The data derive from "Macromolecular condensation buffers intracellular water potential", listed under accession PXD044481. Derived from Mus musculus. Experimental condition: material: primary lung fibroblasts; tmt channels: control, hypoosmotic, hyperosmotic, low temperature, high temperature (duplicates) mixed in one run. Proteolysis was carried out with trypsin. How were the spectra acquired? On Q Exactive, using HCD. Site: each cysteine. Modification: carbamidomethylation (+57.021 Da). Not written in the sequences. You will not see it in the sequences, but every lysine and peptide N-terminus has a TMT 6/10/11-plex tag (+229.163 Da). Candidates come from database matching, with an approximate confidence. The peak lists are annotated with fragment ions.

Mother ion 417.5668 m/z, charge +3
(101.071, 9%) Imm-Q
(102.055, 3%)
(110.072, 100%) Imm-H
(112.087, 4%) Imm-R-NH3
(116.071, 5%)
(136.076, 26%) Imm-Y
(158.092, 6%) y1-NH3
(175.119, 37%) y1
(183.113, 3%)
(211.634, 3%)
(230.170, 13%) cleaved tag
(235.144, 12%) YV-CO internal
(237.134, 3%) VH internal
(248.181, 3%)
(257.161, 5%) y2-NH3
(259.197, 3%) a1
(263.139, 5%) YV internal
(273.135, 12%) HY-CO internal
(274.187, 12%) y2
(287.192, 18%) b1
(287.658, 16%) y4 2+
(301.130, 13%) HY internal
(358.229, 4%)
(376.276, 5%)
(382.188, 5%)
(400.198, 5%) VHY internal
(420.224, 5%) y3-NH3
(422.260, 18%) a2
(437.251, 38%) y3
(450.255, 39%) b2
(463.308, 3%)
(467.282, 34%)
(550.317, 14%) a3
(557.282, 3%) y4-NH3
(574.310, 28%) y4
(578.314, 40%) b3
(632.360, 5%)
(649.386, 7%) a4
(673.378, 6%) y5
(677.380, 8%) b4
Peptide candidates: {"GYQVHYVR": "99%"}
Modifications: only the fixed ones | Molecular formula: C55[13C]4H88N15[15N]O14 | Mass error: +1.2 ppm | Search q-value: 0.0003 | Protein: Receptor-type tyrosine-protein phosphatase S (Ptprs, B0V2N1) | Taxon: Mus musculus | Observed mass: 1249.679 Da